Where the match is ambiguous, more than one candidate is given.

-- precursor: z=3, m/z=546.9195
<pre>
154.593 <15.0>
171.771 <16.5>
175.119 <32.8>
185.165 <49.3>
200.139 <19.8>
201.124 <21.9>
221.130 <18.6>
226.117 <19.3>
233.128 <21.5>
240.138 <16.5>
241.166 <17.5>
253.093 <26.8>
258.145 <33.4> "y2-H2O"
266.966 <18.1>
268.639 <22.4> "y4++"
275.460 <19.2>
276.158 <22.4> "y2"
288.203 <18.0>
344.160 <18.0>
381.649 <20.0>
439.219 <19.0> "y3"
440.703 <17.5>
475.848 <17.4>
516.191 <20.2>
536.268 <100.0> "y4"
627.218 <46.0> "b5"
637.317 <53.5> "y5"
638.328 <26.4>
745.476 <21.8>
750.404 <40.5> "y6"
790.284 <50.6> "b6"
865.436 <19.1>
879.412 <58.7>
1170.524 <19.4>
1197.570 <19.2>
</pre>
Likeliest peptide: MDHDQYVITPYEK (confident, 99%)
Formula: C73H107N17O24S | Calculated mass: 1637.7396 Da | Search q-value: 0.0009 | Neutral mass: 1637.737 Da | Order not fixed by the main ion series: M1-Q5, E12-K13

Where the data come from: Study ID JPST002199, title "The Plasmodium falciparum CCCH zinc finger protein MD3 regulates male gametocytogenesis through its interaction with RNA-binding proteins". The sample: organism: Plasmodium falciparum. Protease: trypsin. Note that fragmentation was by HCD.